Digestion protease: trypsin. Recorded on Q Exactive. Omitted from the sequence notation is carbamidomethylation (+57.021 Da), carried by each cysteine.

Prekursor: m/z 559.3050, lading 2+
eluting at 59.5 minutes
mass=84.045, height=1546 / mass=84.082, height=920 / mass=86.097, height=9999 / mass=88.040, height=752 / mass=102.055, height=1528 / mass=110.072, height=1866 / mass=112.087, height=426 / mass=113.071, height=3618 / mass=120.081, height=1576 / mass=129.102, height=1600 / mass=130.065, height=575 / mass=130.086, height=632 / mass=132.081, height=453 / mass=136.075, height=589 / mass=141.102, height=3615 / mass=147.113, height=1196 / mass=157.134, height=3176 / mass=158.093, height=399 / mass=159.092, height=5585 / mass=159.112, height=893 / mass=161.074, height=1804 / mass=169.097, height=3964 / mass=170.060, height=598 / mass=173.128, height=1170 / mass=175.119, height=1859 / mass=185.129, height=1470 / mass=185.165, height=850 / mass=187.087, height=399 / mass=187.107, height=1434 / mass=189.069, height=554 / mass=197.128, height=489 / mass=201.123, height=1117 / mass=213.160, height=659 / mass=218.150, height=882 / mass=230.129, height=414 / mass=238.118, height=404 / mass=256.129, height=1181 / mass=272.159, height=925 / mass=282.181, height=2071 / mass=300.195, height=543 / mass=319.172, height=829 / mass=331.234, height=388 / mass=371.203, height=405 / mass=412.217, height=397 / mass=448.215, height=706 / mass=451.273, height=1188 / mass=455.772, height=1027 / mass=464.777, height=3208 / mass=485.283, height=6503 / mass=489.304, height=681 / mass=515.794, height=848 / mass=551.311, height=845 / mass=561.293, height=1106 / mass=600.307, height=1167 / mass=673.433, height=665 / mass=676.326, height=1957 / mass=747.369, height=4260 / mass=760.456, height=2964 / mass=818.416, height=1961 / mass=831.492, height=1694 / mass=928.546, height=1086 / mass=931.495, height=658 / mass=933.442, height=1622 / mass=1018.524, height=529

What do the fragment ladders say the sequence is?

Neutral precursor mass: 1116.595 Da, from m/z 559.3050 at charge 2+.

y series, C-terminal end first, starting from the mass of water plus a proton (19.018):
y1 175.119: +156.101 = R
y 485.283: +310.164 = a gap that this step does not resolve
y 600.307: +115.024 = D
y 747.369: +147.062 = F
y 818.416: +71.047 = A
y 931.495: +113.079 = L/I
y 1018.524: +87.029 = S
Going from the last y ion to the whole peptide (MH+): 99.08 = V

b ladder, starting at 1.007 for a proton, read from the N-terminus:
b2 187.107: +186.100 = possibly S + V
b3 300.195: +113.088 = L/I

That gives VSLAFD{310.164}R; these steps do not settle the rest. L = Leu or Ile.

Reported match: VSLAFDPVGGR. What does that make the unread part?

PVGG weighs 310.164, for the gap of 310.164.
Total: 1116.593 Da calculated, 1116.595 Da from the precursor.

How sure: very strong, 99%
Ions assigned: 175.119 [y(1)] | 485.283 [y(5)] | 600.307 [y(6)] | 747.369 [y(7)] | 818.416 [y(8)] | 931.495 [y(9)] | 1018.524 [y(10)] | 187.107 [b(2)] | 300.195 [b(3)] | 158.093 [y(1)-NH3] | 371.203 [y(4)-NH3] | 169.097 [b(2)-H2O] | 282.181 [b(3)-H2O] | 159.112 [a(2)] | 272.159 [internal SLA] | 86.097 [L/I immonium] | 88.040 [D immonium] | 112.087 [R-NH3 immonium] | 120.081 [F immonium]